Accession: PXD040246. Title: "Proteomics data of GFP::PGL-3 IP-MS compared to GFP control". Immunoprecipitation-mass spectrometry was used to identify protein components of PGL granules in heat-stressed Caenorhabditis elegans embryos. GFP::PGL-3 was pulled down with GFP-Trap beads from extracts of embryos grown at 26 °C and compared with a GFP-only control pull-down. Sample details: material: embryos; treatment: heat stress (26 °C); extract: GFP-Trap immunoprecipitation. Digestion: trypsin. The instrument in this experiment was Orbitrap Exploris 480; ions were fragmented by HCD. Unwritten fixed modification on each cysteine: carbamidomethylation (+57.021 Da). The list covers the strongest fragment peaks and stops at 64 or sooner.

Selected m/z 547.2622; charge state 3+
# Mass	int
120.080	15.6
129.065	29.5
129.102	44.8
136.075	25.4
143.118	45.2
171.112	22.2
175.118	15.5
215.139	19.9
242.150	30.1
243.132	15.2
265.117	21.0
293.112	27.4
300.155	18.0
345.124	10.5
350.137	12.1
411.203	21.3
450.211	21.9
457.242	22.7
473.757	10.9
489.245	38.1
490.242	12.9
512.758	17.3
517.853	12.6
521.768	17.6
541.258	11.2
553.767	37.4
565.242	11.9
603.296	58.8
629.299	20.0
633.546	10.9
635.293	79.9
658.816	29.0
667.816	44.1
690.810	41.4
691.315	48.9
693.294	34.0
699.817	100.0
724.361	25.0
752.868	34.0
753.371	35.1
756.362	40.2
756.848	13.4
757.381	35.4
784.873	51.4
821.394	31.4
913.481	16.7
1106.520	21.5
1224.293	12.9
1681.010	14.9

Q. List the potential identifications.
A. AGLEYEGVKQDQM(+15.99)R - high

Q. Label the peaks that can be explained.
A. 129.065: b2, 136.075: imm. Y, 143.118: internal GL-28, 171.112: internal GL, 175.118: y1, 215.139: internal LE-28, 242.150: b3, 243.132: internal LE, 265.117: internal EY-28, 293.112: internal EY, 300.155: internal GLE, 350.137: internal YEG, 411.203: y6^2+, 450.211: y3, 457.242: y8-64^2+, 489.245: y8^2+, 521.768: y9-64^2+, 541.258: precursor-18^3+, 553.767: y9^2+, 565.242: y4, 603.296: y10-64^2+, 629.299: y5-64, 635.293: y10^2+, 667.816: y11-64^2+, 690.810: y11-18^2+, 691.315: y11-17^2+, 693.294: y5, 699.817: y11^2+, 724.361: y12-64^2+, 752.868: y13-64^2+, 753.371: y13-64^2+ 13C, 756.362: y12^2+, 784.873: y13^2+, 821.394: y6, 913.481: y8-64, 1106.520: y9